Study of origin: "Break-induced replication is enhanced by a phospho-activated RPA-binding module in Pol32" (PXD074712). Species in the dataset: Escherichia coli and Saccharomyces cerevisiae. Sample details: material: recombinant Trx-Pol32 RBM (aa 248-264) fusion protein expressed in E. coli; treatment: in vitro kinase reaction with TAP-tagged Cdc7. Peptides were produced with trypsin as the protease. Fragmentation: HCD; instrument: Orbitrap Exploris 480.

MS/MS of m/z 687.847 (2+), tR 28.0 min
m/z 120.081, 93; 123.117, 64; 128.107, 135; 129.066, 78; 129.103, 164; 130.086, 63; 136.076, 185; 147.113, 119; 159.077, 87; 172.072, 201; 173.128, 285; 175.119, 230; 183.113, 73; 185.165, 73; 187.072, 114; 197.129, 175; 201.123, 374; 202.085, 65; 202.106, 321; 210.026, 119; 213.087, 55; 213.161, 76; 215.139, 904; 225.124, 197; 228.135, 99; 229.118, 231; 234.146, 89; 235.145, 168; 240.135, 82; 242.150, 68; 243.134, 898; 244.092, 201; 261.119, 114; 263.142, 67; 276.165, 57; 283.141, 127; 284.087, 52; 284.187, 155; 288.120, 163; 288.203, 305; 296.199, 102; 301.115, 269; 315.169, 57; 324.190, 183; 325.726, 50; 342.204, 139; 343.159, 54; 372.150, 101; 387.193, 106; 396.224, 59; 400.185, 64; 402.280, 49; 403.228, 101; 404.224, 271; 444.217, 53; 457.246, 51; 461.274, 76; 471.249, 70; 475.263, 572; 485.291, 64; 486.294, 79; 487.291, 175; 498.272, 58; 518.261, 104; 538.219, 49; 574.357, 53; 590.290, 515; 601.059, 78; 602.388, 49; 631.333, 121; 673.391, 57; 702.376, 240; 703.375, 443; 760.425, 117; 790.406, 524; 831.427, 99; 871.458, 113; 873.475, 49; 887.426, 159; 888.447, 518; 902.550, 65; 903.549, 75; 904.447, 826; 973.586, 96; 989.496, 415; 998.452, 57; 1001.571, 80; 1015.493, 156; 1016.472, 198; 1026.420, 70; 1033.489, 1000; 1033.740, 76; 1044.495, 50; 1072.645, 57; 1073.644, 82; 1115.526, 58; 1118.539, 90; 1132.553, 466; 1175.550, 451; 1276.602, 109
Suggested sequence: ELVENSLDAGATR (high, 99%)
PTMs: none
Molecular formula: C56H95N17O23
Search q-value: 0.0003
Fragment assignments: 129.066: int(AG) | 159.077: int(DA-CO) | 175.119: y1 | 185.165: int(LV-CO) | 187.072: int(DA) | 213.161: int(LV) | 215.139: a2 | 225.124: b2-H2O | 229.118: int(VE) | 243.134: b2 | 244.092: int(EN) | 276.165: y2 | 315.169: int(NSL) | 324.190: b3-H2O | 342.204: b3 | 343.159: int(VEN) | 387.193: y4-NH3 | 404.224: y4 | 444.217: y9-NH3++ | 457.246: y5-H2O | 471.249: b4 | 475.263: y5 | 590.290: y6 | 703.375: y7 | 790.406: y8 | 887.426: y9-NH3 | 904.447: y9 | 1015.493: y10-H2O | 1016.472: y10-NH3 | 1033.489: y10 | 1115.526: y11-NH3 | 1132.553: y11
Another precursor seems to contribute: VTGETGEAIDDLR, charge 2, m/z 688.34; its peaks: 201.123: b2 | 288.203: y2 | 403.228: y3 | 518.261: y4 | 702.376: y6 | 888.447: y8 | 989.496: y9 | 1118.539: y10 | 1175.550: y11 | 1276.602: y12